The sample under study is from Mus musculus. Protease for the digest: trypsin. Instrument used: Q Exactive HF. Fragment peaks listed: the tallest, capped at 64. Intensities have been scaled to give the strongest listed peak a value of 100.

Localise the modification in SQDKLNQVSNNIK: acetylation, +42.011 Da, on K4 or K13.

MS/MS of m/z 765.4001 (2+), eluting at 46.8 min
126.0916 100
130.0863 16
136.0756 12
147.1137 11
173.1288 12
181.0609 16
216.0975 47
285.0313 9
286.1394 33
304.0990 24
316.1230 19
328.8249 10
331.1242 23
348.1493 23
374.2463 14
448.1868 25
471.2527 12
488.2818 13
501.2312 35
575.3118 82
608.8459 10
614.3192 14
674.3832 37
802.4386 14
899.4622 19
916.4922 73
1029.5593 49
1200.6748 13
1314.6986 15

The signal assigned to y5 at 575.3118, y8 at 916.4922 and y9 at 1029.5593 is compatible with K4 and not with K13. The site of modification is K4; the peptide is SQDK(ac)LNQVSNNIK.

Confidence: 99%
Peak labels:
  126.0916 Imm-K(ac)-NH3
  130.0863 y1-NH3
  147.1137 y1
  216.0975 b2
  286.1394 internal-DK(ac)
  316.1230 internal-SNN
  331.1242 b3
  374.2463 y3
  471.2527 y4-NH3
  488.2818 y4
  501.2312 b4
  575.3118 y5
  614.3192 b5
  674.3832 y6
  802.4386 y7
  899.4622 y8-NH3
  916.4922 y8
  1029.5593 y9
  1314.6986 y11